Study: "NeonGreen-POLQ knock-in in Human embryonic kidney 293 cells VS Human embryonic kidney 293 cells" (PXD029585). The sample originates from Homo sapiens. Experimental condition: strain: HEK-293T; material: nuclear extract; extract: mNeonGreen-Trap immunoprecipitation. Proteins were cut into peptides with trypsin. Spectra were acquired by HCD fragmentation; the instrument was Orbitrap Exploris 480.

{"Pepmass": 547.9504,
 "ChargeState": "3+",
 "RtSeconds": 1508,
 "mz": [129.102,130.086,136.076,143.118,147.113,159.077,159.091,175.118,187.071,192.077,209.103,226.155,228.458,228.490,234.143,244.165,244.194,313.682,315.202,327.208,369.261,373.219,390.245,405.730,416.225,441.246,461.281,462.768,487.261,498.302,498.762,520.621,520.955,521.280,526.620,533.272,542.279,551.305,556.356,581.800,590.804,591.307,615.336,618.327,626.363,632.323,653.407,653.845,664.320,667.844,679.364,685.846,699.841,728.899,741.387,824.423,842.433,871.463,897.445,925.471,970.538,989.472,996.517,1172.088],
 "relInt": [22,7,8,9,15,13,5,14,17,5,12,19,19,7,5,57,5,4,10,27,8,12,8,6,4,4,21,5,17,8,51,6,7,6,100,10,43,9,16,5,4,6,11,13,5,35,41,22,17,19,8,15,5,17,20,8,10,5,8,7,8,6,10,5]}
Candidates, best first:
1. RRPSALEADSPM[Oxidation]APK, very high, 99%
Modifications: oxidation on M12 | Monoisotopic mass: 1640.8304 Da | Precursor error: -0.7 ppm | Bond coverage: 8 of 14 | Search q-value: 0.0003 | Protein match: Kinesin-like protein KIF18B (KIF18B, Q86Y91) | Taxon: Homo sapiens | Precursor neutral mass: 1640.829 Da | Residues the ladder does not order: R1-E7
Fragment assignments: 129.10 (y1-H2O) | 130.09 (y1-NH3) | 147.11 (y1) | 226.16 (y2-H2O) | 244.17 (y2) | 315.20 (y3) | 405.73 (b7²⁺) | 441.25 (b8²⁺) | 498.76 (b9²⁺) | 533.27 (b10-H2O²⁺) | 542.28 (b10²⁺) | 551.31 (b5-NH3) | 581.80 (b11-H2O²⁺) | 590.80 (b11²⁺) | 591.31 (b11²⁺ iso1) | 664.32 (b12²⁺) | 699.84 (b13²⁺) | 996.52 (b9)